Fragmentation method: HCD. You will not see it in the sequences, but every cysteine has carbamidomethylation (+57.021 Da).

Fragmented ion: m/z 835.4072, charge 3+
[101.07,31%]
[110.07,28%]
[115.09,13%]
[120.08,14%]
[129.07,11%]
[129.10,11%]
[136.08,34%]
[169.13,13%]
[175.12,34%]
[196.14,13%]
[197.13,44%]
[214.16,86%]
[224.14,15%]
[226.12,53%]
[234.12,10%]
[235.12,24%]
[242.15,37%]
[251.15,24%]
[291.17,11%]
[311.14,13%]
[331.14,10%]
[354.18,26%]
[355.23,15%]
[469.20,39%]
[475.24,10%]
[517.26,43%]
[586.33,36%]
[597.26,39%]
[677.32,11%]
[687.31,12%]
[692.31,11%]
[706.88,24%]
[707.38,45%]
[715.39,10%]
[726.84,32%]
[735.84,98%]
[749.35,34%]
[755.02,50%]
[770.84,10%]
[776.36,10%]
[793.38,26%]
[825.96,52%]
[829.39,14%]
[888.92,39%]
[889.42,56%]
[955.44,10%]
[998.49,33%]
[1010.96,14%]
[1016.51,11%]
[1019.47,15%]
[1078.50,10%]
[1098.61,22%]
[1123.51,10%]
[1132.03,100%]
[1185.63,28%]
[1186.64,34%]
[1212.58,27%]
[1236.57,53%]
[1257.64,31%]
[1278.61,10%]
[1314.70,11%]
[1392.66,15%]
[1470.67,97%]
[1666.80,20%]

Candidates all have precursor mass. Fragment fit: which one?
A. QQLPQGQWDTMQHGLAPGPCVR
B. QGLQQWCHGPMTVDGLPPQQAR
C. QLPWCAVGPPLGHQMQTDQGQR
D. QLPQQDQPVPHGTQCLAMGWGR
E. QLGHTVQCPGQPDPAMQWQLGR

Candidate D. A count of matched b and y ions gives 3 for A, 1 for B, 3 for C, 13 for D and 4 for E.

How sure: confident, 99%
Ion assignments: 175.12 is y1, 475.24 is y4, 677.32 is y6, 1078.50 is y9, 1236.57 is y11, 687.31 is y12^2, 1470.67 is y13, 735.84 is y13^2, 1666.80 is y15, 955.44 is y17^2, 1019.47 is y18^2, 1132.03 is y20^2, 755.02 is y20^3, 242.15 is b2, 726.84 is y13-H2O^2, 888.92 is y16-H2O^2, 889.42 is y16-NH3^2, 1010.96 is y18-NH3^2, 1123.51 is y20-NH3^2, 224.14 is b2-H2O, 1016.51 is b9-H2O, 101.07 is a1, 214.16 is a2, 829.39 is parent-H2O^3, 169.13 is internal-PV-CO, 197.13 is internal-PV, 226.12 is internal-PQ, 235.12 is internal-PH, 354.18 is internal-PQQ, 469.20 is internal-PQQD, 597.26 is internal-PQQDQ, 110.07 is H immonium